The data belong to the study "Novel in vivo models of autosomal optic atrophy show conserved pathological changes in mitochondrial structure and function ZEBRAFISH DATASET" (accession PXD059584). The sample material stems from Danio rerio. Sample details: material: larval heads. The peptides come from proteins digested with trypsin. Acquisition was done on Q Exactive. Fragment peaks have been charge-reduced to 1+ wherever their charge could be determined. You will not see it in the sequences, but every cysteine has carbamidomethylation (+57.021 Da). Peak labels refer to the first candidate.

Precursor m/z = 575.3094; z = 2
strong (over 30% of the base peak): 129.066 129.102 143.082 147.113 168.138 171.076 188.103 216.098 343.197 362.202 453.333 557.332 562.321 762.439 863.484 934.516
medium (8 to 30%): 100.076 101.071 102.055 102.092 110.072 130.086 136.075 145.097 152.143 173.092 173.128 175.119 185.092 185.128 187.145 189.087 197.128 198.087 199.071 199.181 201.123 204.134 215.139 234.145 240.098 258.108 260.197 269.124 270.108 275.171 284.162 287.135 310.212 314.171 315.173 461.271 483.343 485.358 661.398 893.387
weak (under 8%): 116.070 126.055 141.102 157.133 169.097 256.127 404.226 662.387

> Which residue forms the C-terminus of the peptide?
Lysine (K)

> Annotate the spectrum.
{"y(1)": 147.113, "y(2)": 204.134, "y(3)": 275.171, "y(4)": 362.202, "y(5)": 461.271, "y(6)": 562.321, "y(8)": 762.439, "y(9)": 863.484, "y(10)": 934.516, "b(2)": 216.098, "b(3)": 287.135, "y(1)-H2O": 129.102, "y(1)-NH3": 130.086, "b(2)-H2O": 198.087, "b(2)-NH3": 199.071, "b(3)-H2O": 269.124, "b(3)-NH3": 270.108, "a(2)": 188.103, "internal AG-CO": 101.071, "internal AG": 129.066, "internal TA-CO": 145.097, "internal TA": 173.092, "internal TV-CO": 173.128, "internal TV": 201.123}

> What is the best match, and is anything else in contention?
NTATTVTVSAGK - high

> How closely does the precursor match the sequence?
The theoretical value, m/z 575.3091, yields a relative error of +0.5 ppm.

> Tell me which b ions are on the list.
b2 and b3.